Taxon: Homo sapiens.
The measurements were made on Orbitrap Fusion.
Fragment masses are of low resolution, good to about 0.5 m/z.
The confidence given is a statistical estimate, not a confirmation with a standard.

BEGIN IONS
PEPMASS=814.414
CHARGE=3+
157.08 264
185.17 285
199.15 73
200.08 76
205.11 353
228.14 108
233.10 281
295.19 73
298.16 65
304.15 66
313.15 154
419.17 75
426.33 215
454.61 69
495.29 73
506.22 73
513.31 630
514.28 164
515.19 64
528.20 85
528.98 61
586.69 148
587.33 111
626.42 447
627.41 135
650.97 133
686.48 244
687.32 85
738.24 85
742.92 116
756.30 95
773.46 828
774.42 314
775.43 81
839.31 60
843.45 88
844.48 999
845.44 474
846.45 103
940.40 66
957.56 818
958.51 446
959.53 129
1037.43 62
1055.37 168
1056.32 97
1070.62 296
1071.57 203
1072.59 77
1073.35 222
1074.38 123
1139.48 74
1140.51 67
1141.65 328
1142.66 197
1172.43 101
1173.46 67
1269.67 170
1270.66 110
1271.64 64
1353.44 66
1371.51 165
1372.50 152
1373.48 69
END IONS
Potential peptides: {"TMADSSYTSEVQAILAFLSLQR[Label:13C(6)15N(4)]": "confident, 99%"}
Modifications: a heavy SILAC label on R22
Elemental formula: C100[13C]6H171N23[15N]4O36S
Calculated monoisotopic mass: 2440.2183 Da
Share of listed intensity explained: 86%
Backbone bonds with an ion: 17 of 21
Organism: Homo sapiens
What each peak is:
y1	185.17
y2	313.15
y2(2+)	157.08
y3	426.33
y4	513.31
y5	626.42
y6	773.46
y7	844.48
y8	957.56
y9	1070.62
y10	1141.65
y11	1269.67
y15(2+)	843.45
b2	233.10
b3	304.15
b4	419.17
b5	506.22
b7	756.30
b10	1073.35
b11	1172.43
b11(2+)	586.69
b12(2+)	650.97
b13	1371.51
b13(2+)	686.48
b14(2+)	742.92
y2-18	295.19
y4-18	495.29
b7-18	738.24
b8-18	839.31
b10-18	1055.37
a2	205.11
y4+i	514.28
y5+i	627.41
y6+i	774.42
y7+i	845.44
y8+i	958.51
b10-18+i	1056.32
y9+i	1071.57
b10+i	1074.38
y10+i	1142.66
b11+i	1173.46
y11+i	1270.66
b13+i	1372.50